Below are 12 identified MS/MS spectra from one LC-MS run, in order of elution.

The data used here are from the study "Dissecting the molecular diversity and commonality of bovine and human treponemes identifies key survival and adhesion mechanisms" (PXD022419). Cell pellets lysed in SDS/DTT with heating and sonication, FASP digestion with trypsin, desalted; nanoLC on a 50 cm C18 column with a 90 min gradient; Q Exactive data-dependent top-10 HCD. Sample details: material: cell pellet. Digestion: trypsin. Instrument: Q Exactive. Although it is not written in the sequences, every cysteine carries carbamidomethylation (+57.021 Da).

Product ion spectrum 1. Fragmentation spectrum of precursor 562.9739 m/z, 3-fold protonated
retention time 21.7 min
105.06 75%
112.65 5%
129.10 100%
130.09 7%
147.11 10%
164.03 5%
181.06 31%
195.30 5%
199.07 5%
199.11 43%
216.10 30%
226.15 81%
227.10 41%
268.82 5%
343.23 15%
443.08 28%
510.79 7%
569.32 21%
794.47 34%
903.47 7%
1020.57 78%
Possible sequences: {"SQPEPKPEPKPEPVK": "90%"}
Mass error: +0.6 ppm | Protein: Treponemal membrane protein A (HMPREF9195_01440, A0AA87NPU8)
Interpreted peaks: y1-18 = 129.10; y9 = 1020.57; y7 = 794.47; b2 = 216.10; y5 = 569.32; y3 = 343.23; y1 = 147.11; y1-17 = 130.09; y9(2+) = 510.79; b2-17 = 199.07

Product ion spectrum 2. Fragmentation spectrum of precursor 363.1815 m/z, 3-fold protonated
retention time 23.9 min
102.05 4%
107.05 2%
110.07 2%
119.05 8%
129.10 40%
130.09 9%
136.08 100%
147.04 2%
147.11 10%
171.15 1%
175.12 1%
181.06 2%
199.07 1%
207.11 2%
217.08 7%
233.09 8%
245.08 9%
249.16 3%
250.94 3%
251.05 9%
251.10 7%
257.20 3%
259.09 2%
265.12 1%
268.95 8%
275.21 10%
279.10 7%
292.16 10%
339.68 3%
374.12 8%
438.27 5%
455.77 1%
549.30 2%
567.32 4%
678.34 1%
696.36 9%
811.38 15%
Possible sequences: {"IYDEEYKK": "99%"}
Mass error: -0.6 ppm | Protein: Protein translocase subunit SecA (secA, A0AA87NRB2)
Interpreted peaks: imm. Y = 136.08; y1-18 = 129.10; y6 = 811.38; y1 = 147.11; y2 = 275.21; int(YK) = 292.16; y5 = 696.36; y1-17 = 130.09; int(DE) = 245.08; int(DEE) = 374.12; int(YD-28) = 251.10; int(DE-28) = 217.08; int(YD) = 279.10; y3 = 438.27; y4 = 567.32; imm. E = 102.05; a2 = 249.16; y2-18 = 257.20; y5-18(2+) = 339.68; int(EE) = 259.09; y4-18 = 549.30; y5-18 = 678.34

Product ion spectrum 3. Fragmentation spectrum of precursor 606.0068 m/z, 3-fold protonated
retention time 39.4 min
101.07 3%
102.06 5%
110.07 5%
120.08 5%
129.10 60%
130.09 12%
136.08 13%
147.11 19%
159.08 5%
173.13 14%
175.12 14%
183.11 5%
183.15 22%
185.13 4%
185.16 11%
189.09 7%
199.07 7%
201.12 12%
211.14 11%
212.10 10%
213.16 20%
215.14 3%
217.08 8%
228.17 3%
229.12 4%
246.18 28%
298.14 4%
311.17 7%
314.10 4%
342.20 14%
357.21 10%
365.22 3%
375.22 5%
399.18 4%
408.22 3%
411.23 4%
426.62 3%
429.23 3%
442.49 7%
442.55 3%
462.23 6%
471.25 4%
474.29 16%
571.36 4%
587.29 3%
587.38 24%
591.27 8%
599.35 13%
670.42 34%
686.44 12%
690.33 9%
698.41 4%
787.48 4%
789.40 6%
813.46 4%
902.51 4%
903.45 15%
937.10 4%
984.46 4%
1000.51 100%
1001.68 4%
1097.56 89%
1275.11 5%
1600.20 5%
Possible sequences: {"VKKGDAVDTDTVLVEVK": "99%"}
Mass error: -0.2 ppm | Protein: Lipoyl-binding domain-containing protein (HMPREF9195_01429, A0AA87NQK2)
Interpreted peaks: y1-18 = 129.10; a7 = 670.42; y2 = 246.18; y5 = 587.38; y1 = 147.11; y4 = 474.29; int(LVE) = 342.20; b6 = 599.35; y6 = 686.44; y1-17 = 130.09; b2-17 = 211.14; y3-18 = 357.21; y3 = 375.22; imm. E = 102.06; y8 = 902.51; y7 = 787.48; a6 = 571.36; b7 = 698.41; b2 = 228.17; int(DTVL) = 429.23
Probably mixed in: LPPNVVEESAR, 2+, precursor 605.82. Ions: y1 = 175.12; y4 = 462.23; y8 = 903.45; y9 = 1000.51; y10 = 1097.56

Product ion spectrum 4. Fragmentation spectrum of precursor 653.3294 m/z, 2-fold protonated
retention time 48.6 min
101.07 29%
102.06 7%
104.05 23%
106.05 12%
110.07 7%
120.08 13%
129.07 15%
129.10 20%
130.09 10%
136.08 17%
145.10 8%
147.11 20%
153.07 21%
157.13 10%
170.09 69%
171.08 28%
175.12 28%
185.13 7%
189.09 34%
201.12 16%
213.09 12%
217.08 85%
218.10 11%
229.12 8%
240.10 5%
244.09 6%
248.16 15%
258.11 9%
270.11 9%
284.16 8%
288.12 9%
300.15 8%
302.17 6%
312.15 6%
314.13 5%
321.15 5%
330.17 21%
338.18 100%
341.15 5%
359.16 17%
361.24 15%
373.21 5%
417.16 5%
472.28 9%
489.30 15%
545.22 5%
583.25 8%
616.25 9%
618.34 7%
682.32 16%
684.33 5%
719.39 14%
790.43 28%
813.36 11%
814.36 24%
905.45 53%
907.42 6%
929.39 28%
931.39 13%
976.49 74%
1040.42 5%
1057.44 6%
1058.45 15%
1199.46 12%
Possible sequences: {"TDIADATEQLTK": "99%"}
Mass error: -1.3 ppm | Protein: DUF4139 domain-containing protein (HMPREF9195_00629, A0AA87TFT8)
Interpreted peaks: b2 = 217.08; y9 = 976.49; y8 = 905.45; a2 = 189.09; imm. Q = 101.07; y7 = 790.43; b3 = 330.17; y1-18 = 129.10; y1 = 147.11; int(TEQ) = 359.16; y3 = 361.24; y4 = 489.30; y2 = 248.16; y6 = 719.39; y1-17 = 130.09; int(DAT) = 288.12; y4-17 = 472.28; int(ADA) = 258.11; int(DAT-18) = 270.11; int(DIA) = 300.15; y5 = 618.34; imm. E = 102.06; a3 = 302.17; b3-18 = 312.15; int(DATE) = 417.16; int(TEQ-18) = 341.15

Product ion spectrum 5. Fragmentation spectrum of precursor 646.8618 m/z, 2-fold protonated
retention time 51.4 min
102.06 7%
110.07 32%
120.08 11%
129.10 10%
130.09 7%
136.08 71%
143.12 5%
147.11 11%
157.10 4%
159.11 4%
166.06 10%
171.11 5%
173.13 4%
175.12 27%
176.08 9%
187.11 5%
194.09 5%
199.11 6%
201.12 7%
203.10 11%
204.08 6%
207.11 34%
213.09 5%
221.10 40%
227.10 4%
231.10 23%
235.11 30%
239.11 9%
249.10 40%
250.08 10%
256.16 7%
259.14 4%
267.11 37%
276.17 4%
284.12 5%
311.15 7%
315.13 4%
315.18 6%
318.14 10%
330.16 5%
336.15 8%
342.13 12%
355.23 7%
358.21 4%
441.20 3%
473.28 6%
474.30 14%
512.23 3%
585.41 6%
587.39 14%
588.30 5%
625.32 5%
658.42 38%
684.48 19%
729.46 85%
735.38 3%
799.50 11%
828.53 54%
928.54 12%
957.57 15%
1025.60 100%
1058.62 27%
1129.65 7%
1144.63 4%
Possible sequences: {"YATEVAAIVVTR": "99%"}
Mass error: -3.5 ppm | Protein: Ribokinase (rbsK, A0AA87TEX2)
Interpreted peaks: y7 = 729.46; imm. Y = 136.08; y8 = 828.53; y6 = 658.42; a2 = 207.11; b2 = 235.11; y10 = 1058.62; y1 = 175.12; int(TE) = 231.10; y9 = 957.57; y4 = 474.30; y5 = 587.39; int(TE-28) = 203.10; b3-18 = 318.14; b3 = 336.15; int(VT) = 201.12; int(VAAI) = 355.23; imm. E = 102.06; int(AAI) = 256.16; y11 = 1129.65; int(TE-18) = 213.09; int(VA) = 171.11; int(VA-28) = 143.12; int(TEV) = 330.16; y2 = 276.17; y2-17 = 259.14; y3-17 = 358.21; int(VT-28) = 173.13

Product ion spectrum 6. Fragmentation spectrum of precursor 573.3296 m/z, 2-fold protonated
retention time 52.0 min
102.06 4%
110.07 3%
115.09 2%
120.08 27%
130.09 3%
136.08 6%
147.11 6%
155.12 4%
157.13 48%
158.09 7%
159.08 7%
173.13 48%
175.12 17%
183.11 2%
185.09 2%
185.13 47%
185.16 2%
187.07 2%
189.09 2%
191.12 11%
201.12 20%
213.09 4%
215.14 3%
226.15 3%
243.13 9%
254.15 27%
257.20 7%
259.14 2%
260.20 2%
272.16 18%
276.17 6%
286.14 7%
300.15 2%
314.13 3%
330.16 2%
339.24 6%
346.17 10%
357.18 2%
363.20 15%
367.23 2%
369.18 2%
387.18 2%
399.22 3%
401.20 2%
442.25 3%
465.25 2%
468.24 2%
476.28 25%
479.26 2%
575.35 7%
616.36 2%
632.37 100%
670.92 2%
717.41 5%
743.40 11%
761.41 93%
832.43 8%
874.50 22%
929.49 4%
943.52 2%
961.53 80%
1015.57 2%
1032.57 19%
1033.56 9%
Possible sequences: {"LASLEGVISTR": "99%"}
Mass error: -0.5 ppm | Protein: HTH asnC-type domain-containing protein (HMPREF9195_01694, A0AA87TE96)
Interpreted peaks: y6 = 632.37; y7 = 761.41; y9 = 961.53; a2 = 157.13; int(SL-28) = 173.13; b2 = 185.13; b3-18 = 254.15; y4 = 476.28; y8 = 874.50; int(SL) = 201.12; y10 = 1032.57; b3 = 272.16; y1 = 175.12; y3 = 363.20; y7-18 = 743.40; y3-17 = 346.17; int(LE) = 243.13; y5 = 575.35; int(EGV) = 286.14; y1-17 = 158.09; int(AS) = 159.08; y2 = 276.17; imm. E = 102.06; int(LE-28) = 215.14; int(LEGV) = 399.22; int(SLE) = 330.16; int(EG) = 187.07; y9-18 = 943.52; y2-17 = 259.14; int(ASLE) = 401.20; b4-18 = 367.23; int(ST) = 189.09; int(SLEG) = 387.18; int(LEG) = 300.15; int(SL-18) = 183.11
Probably mixed in: AFPDTLNEIK, 2+, precursor 574.30. Ions: y1 = 147.11; y2 = 260.20; y5 = 616.36; y6 = 717.41; y7 = 832.43; y8 = 929.49

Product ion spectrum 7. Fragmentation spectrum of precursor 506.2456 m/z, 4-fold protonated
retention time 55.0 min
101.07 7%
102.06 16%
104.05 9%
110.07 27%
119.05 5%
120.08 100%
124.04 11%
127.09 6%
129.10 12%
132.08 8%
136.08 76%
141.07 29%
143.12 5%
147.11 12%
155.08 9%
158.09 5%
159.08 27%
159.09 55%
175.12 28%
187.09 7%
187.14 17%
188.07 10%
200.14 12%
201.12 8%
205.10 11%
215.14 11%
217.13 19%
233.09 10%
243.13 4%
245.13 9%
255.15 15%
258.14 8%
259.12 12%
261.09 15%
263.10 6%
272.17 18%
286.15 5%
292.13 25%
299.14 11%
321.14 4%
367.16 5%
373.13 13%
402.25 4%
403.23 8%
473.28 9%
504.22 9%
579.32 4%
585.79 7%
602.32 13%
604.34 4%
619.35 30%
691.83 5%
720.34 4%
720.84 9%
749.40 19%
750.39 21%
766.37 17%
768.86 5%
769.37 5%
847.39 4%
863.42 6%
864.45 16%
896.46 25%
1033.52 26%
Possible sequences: {"GEWLPGPDHHFFEAVQR": "99%"}
Mass error: -0.5 ppm | Protein: 4-alpha-glucanotransferase (HMPREF9195_01027, A0AA87NR54)
Interpreted peaks: imm. F = 120.08; imm. W = 159.09; y1 = 175.12; imm. H = 110.07; a2 = 159.08; y8 = 1033.52; y7 = 896.46; y6 = 749.40; imm. E = 102.06; y5 = 602.32; y4 = 473.28; int(PGPDH) = 504.22; y9(2+) = 585.79; imm. Q = 101.07; int(PGPD) = 367.16; y2-17 = 286.15; y13(2+) = 768.86; y1-17 = 158.09; y11(2+) = 691.83; y12(2+) = 720.34; y3 = 402.25

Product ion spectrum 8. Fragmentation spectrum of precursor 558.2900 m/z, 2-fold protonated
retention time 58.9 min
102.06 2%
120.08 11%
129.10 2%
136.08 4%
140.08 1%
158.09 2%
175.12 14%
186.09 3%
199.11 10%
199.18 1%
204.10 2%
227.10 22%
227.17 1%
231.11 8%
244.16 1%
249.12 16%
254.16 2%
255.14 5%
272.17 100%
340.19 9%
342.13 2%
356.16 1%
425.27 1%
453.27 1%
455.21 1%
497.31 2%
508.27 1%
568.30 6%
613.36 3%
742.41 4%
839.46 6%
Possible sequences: {"EFPELIDPR": "99%"}
Mass error: -0.4 ppm
Interpreted peaks: y2 = 272.17; int(PE) = 227.10; a2 = 249.12; y1 = 175.12; imm. F = 120.08; int(PE-28) = 199.11; int(PEL) = 340.19; int(PELID) = 568.30; y7 = 839.46; y2-17 = 255.14; y6 = 742.41; y5 = 613.36; y2-18 = 254.16; a1 = 102.06; y1-17 = 158.09; int(LI-28) = 199.18; int(PELI) = 453.27; b3-18 = 356.16; int(LI) = 227.17

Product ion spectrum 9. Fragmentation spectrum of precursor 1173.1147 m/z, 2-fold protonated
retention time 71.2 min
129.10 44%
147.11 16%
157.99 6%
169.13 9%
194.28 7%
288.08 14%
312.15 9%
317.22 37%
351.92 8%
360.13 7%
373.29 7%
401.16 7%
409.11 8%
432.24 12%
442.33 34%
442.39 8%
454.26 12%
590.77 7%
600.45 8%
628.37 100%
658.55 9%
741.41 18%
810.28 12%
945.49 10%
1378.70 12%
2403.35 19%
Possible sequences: {"KVDDGLLNLGFEVTSEPVDGLK": "90%"}
Mass error: -0.6 ppm | Protein: Major surface protein (HMPREF9195_00983, A0AA87NTL4)
Interpreted peaks: y6 = 628.37; y1-18 = 129.10; y3 = 317.22; b7 = 741.41; y1 = 147.11; int(DDG) = 288.08; y4 = 432.24; y9 = 945.49; int(PVD) = 312.15; int(DDGL) = 401.16

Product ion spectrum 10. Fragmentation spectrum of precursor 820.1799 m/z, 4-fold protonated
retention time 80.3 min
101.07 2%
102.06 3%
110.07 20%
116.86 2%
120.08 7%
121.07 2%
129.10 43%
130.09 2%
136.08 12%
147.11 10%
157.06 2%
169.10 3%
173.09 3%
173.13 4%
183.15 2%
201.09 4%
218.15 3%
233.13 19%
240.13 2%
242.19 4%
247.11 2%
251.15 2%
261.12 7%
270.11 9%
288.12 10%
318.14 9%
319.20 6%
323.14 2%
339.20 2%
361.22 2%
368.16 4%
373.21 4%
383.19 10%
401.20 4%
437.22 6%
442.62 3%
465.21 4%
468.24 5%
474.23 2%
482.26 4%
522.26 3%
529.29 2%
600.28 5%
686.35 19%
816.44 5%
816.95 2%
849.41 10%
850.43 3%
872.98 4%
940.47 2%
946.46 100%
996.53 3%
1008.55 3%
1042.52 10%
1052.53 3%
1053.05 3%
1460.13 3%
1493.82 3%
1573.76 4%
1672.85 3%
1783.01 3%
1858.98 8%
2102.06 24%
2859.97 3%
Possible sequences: {"EASLKPIQEIAAELHIDSSSVIPYGFYTAK": "90%"}
Mass error: -0.4 ppm | Protein: Formate--tetrahydrofolate ligase (fhs, A0AA87TF99)
Interpreted peaks: y8 = 946.46; y1-18 = 129.10; b20-18 = 2102.06; imm. H = 110.07; y6 = 686.35; int(PY-28) = 233.13; imm. Y = 136.08; b4-18 = 383.19; y7 = 849.41; y1 = 147.11; y9-17 = 1042.52; b3 = 288.12; int(PYG) = 318.14; b3-18 = 270.11; b17 = 1858.98; imm. F = 120.08; int(PY) = 261.12; y3 = 319.20; int(PIQE) = 468.24; b2 = 201.09; int(YGF) = 368.16; int(PYGF) = 465.21; y4 = 482.26; b4 = 401.20; int(LK) = 242.19; a4 = 373.21; b9 = 996.53; a2 = 173.09; y2 = 218.15; b14 = 1493.82; a1 = 102.06; y1-17 = 130.09; imm. Q = 101.07; y17-18(2+) = 940.47; b5 = 529.29; int(LH) = 251.15; int(PIQ) = 339.20; b7-18(2+) = 361.22

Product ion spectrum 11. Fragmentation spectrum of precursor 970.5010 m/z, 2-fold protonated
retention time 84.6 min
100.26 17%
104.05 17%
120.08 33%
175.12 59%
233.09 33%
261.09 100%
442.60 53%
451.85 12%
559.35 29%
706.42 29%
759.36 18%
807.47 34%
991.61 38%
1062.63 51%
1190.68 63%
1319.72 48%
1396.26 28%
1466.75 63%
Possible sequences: {"MEVNFEQAALTFGTILR": "99%"}
Mass error: +0.1 ppm | Protein: Ribosomal silencing factor RsfS (rsfS, A0AA87NNW8)
Interpreted peaks: b2 = 261.09; y11 = 1190.68; y1 = 175.12; y10 = 1062.63; y12 = 1319.72; y7 = 807.47; a2 = 233.09; imm. F = 120.08; y5 = 559.35; y6 = 706.42; imm. M = 104.05

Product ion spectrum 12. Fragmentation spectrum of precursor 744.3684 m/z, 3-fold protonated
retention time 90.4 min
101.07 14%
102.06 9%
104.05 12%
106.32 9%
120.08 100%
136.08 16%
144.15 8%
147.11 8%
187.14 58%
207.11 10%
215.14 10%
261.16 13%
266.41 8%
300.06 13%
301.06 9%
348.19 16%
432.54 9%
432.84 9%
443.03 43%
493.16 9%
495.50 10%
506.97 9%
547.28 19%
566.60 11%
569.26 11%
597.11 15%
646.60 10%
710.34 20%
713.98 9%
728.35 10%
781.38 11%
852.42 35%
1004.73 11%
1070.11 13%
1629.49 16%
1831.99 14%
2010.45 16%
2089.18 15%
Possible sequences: {"TLTTDDVMELFIAAYAQSGGK": "90%"}
Mass error: +0.3 ppm | Protein: SSD domain-containing protein (HMPREF9195_01202, A0AA87NQB9)
Interpreted peaks: imm. F = 120.08; a2 = 187.14; y9 = 852.42; y7 = 710.34; y6 = 547.28; y4 = 348.19; imm. Y = 136.08; imm. Q = 101.07; y3 = 261.16; imm. M = 104.05; y8 = 781.38; b2 = 215.14; b7-18 = 728.35; imm. E = 102.06; y1 = 147.11